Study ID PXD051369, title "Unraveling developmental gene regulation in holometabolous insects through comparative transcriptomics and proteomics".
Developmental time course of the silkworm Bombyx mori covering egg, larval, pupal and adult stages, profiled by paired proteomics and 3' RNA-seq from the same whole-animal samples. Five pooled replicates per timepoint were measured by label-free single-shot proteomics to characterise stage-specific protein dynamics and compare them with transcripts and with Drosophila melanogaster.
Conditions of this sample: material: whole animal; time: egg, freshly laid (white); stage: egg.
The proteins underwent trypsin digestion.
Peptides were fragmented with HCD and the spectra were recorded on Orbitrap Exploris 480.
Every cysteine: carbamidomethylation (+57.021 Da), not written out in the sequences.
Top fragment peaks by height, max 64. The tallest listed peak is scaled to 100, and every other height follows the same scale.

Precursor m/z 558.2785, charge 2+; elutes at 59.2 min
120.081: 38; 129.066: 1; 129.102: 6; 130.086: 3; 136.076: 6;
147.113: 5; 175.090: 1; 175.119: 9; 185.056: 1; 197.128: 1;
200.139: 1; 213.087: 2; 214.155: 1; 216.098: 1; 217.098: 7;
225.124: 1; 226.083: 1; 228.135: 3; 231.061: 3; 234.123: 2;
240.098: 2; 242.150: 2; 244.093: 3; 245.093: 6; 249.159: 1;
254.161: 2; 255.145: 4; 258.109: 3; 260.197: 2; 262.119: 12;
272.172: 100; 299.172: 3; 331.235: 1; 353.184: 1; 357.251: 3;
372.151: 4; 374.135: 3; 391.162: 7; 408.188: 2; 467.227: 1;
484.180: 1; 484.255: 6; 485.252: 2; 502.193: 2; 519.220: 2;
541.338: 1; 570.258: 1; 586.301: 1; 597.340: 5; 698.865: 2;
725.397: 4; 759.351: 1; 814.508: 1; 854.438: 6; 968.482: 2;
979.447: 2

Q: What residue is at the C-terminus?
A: It is arginine (R).

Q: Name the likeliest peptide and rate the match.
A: FNEQLPDPR
Confidence: 99%

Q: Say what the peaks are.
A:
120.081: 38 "F immonium"; 129.066: 1 "none"; 129.102: 6 "none"; 130.086: 3 "none"; 136.076: 6 "none";
147.113: 5 "none"; 175.090: 1 "none"; 175.119: 9 "y1"; 185.056: 1 "none"; 197.128: 1 "none";
200.139: 1 "none"; 213.087: 2 "internal-PD"; 214.155: 1 "internal-QL-28"; 216.098: 1 "internal-NE-28"; 217.098: 7 "none";
225.124: 1 "none"; 226.083: 1 "internal-NE-18"; 228.135: 3 "none"; 231.061: 3 "none"; 234.123: 2 "a2";
240.098: 2 "internal-EQ-18"; 242.150: 2 "internal-QL"; 244.093: 3 "internal-NE"; 245.093: 6 "b2-17"; 249.159: 1 "none";
254.161: 2 "y2-18"; 255.145: 4 "y2-17"; 258.109: 3 "internal-EQ"; 260.197: 2 "none"; 262.119: 12 "b2";
272.172: 100 "y2"; 299.172: 3 "y5(2+)"; 331.235: 1 "none"; 353.184: 1 "none"; 357.251: 3 "none";
372.151: 4 "internal-NEQ"; 374.135: 3 "b3-17"; 391.162: 7 "b3"; 408.188: 2 "none"; 467.227: 1 "y4-17";
484.180: 1 "none"; 484.255: 6 "y4"; 485.252: 2 "none"; 502.193: 2 "b4-17"; 519.220: 2 "b4";
541.338: 1 "none"; 570.258: 1 "none"; 586.301: 1 "none"; 597.340: 5 "y5"; 698.865: 2 "none";
725.397: 4 "y6"; 759.351: 1 "none"; 814.508: 1 "none"; 854.438: 6 "y7"; 968.482: 2 "y8";
979.447: 2 "none"

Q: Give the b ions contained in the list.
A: b2, b3 and b4.

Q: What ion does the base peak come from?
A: You are looking at y2 at m/z 272.172, which corresponds to the last 2 residues (PR), charge 1+.